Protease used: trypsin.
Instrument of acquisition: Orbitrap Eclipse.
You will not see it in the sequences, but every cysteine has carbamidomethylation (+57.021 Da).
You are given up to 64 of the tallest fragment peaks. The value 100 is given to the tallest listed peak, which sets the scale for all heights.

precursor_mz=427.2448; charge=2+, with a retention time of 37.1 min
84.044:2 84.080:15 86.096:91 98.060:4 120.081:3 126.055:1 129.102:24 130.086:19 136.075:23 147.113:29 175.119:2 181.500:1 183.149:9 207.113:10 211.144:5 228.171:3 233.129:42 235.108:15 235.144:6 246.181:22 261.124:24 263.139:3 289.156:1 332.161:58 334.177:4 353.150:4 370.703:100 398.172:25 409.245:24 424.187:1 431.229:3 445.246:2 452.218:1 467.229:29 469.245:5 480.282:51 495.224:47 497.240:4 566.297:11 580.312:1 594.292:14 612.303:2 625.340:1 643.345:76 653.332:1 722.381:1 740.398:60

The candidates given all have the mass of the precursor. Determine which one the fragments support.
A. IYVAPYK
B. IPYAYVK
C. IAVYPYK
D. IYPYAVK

Final answer: B, IPYAYVK. Matched b and y fragment ions: 3 for A, 9 for B, 3 for C and 5 for D.

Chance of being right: 99%
Fragment ions:
ion	m/z
y6++	370.703
immonium L/I	86.096
y5	643.345
y6	740.398
PYA internal	332.161
y4	480.282
PYAY internal	495.224
PY-CO internal	233.129
y1	147.113
YAY internal	398.172
y1-H2O	129.102
y3	409.245
PY internal	261.124
immonium Y	136.075
y2	246.181
y1-NH3	130.086
immonium K-NH3	84.080
YA internal	235.108
PYAYV internal	594.292
YA-CO internal	207.113
a2	183.149
YV-CO internal	235.144
b2	211.144
YAYV internal	497.240
AYV internal	334.177
y2-H2O	228.171
YV internal	263.139
b4	445.246